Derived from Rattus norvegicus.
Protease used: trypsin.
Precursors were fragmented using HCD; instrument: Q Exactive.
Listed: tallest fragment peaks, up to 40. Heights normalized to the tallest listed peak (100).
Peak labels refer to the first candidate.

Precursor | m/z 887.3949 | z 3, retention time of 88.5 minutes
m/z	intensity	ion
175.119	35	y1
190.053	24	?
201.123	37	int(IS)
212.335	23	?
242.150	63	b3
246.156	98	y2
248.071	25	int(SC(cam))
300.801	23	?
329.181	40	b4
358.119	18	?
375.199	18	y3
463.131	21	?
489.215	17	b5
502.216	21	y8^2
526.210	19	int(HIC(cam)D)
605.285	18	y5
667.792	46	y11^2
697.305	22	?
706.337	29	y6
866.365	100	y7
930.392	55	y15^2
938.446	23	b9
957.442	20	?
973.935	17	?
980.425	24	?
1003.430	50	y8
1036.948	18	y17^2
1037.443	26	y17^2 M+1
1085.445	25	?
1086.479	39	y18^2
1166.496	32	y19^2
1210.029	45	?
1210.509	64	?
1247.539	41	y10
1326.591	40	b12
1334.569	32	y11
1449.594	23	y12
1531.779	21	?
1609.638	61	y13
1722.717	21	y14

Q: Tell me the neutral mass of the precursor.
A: From (m/z − 1.00728) × 3 we get 2659.163 Da.

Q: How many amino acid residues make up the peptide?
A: 23 residues in total.

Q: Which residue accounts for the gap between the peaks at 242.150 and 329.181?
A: The separation is 87.031, consistent with serine (S) at residue mass 87.032.

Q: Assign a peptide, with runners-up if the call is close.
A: {"GAISC(cam)VNVHIC(cam)DSPFHC(cam)TTEEAR": 0.99}